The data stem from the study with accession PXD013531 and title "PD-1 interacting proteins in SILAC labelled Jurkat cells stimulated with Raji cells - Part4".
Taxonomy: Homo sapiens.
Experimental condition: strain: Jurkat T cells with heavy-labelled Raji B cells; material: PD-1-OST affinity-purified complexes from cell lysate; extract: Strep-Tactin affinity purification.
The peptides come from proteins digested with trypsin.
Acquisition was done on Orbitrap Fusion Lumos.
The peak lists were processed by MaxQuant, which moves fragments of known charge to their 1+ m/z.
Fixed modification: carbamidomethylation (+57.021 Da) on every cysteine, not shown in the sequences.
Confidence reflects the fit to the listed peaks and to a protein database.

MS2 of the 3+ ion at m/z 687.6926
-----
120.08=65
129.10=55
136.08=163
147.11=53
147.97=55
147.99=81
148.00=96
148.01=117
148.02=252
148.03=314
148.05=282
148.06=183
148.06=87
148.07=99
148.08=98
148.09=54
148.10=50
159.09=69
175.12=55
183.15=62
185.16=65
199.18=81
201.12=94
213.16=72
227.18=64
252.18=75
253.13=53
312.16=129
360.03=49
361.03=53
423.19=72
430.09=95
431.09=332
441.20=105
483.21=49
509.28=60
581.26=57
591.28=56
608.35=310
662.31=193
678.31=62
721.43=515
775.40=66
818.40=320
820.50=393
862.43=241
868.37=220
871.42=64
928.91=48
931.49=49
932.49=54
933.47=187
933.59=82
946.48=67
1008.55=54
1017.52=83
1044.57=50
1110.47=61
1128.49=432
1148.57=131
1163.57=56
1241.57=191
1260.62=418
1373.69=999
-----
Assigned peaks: imm. Y (136.08) | y2 (252.18) | y4 (509.28) | y5 (608.35) | b7-H2O (678.31) | y6 (721.43) | y7 (820.50) | b9 (868.37) | y8 (933.59) | b11-H2O (1110.47) | b11 (1128.49) | b12 (1241.57)
Putative peptide: EPAPETADGPYLVIVEQPK(+8.01) (90%)
PTMs: a heavy SILAC label on K19
Chemical formula: C87[13C]6H145N19[15N]2O31
Theoretical neutral mass: 2060.0557 Da
Precursor error: +0.1 ppm
Share of listed intensity explained: 28%
Backbone bonds with an ion: 7 of 18
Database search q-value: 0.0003
Protein match: Nuclear factor NF-kappa-B p100 subunit (NFKB2, Q00653)
Residues: 29-47
Protein's organism: Homo sapiens
Precursor neutral mass: 2060.056 Da
Residues whose order the peaks leave open: E1-G9, P10-Y11, E16-Q17, P18-K19